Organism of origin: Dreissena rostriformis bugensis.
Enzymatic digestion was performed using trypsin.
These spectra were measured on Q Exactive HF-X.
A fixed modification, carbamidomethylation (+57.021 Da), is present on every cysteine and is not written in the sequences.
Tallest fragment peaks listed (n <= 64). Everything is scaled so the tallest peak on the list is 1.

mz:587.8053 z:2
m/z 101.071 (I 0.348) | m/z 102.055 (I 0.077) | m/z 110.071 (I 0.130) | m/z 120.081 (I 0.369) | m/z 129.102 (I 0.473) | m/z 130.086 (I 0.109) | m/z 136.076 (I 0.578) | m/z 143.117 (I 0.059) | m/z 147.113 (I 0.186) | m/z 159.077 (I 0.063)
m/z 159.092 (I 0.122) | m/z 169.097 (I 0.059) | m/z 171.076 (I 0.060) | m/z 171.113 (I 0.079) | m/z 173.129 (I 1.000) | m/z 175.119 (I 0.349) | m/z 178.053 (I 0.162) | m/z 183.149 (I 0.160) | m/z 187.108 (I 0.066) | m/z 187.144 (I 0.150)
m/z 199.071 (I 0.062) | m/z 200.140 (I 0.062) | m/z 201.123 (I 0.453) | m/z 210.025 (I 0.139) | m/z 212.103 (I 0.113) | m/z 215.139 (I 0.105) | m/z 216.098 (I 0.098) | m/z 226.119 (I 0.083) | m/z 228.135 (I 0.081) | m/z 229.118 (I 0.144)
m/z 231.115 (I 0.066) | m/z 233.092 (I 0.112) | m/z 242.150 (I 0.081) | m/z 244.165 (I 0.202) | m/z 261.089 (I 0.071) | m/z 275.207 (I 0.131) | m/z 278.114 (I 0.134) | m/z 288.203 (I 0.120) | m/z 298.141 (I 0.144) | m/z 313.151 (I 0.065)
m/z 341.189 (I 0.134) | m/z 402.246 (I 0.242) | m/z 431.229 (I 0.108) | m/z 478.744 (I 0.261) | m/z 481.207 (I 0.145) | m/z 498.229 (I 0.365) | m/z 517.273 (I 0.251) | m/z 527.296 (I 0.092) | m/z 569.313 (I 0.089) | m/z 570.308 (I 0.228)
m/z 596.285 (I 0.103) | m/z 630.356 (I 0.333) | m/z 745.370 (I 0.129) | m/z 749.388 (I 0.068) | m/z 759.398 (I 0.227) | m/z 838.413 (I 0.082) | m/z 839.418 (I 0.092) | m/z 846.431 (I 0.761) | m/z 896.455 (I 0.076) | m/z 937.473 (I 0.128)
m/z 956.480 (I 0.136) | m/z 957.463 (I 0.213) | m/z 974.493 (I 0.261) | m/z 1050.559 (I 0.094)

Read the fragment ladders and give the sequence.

The precursor m/z of 587.8053 at charge 2+ translates to a neutral mass of 1173.596 Da.

y series from the C-terminal end, starting value H2O + H+ (19.018):
y1 175.119: +156.101 = R
y2 288.203: +113.084 = L/I
y3 402.246: +114.043 = N
y4 517.273: +115.027 = D
y5 630.356: +113.083 = L/I
y6 759.398: +129.042 = E
y7 846.431: +87.033 = S
y8 974.493: +128.062 = Q
Delta mass, final y ion to intact peptide (MH+): 200.11 = a gap (could be L/I + S, or T + V, in either order)

Together the steps give {200.11}QSELDNLR, with each open stretch written as its mass. L = Leu or Ile.

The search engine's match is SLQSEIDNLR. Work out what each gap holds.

200.11 = SL (calculated 200.116)
Peptide mass: 1173.599 Da (calculated).

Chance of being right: 99%
Annotation: immonium Q (101.071) | immonium E (102.055) | a2+ (173.129) | y1+ (175.119) | b2+ (201.123) | y2+ (288.203) | y3+ (402.246) | y8-H2O++ (478.744) | y4+ (517.273) | y5+ (630.356) | y6+ (759.398) | y7+ (846.431) | y8-H2O+ (956.480) | y8-NH3+ (957.463) | y8+ (974.493)